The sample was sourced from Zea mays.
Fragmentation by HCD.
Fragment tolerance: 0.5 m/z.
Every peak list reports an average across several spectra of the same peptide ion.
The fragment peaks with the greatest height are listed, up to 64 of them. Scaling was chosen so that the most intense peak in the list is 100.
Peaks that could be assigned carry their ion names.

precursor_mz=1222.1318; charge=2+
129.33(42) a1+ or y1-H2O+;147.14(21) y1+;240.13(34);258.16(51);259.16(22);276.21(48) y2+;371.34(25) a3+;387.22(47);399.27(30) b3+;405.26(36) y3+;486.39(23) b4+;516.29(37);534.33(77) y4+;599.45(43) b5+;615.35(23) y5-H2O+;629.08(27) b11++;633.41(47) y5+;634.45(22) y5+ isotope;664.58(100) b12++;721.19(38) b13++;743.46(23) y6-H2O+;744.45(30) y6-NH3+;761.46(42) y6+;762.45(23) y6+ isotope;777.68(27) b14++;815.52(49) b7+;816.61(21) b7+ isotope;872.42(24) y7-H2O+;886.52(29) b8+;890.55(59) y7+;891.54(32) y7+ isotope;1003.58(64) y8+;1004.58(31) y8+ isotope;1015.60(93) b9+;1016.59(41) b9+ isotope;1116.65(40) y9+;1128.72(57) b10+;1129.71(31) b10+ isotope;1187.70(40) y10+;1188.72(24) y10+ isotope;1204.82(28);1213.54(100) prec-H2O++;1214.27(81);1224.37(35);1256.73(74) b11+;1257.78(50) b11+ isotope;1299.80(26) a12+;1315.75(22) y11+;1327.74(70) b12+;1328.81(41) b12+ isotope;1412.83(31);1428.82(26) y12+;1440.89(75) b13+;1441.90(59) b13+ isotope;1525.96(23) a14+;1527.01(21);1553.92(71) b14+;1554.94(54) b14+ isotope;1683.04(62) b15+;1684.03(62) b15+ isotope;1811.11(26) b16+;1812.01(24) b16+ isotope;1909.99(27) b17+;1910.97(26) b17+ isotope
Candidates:
* RLESLSEAELQALLEQVEEEK 99%
Modified residues: none
Molecular formula: C104H175N27O40
Calculated monoisotopic mass: 2442.2490 Da
Residues the ladder does not order: R1-E3, S6-E7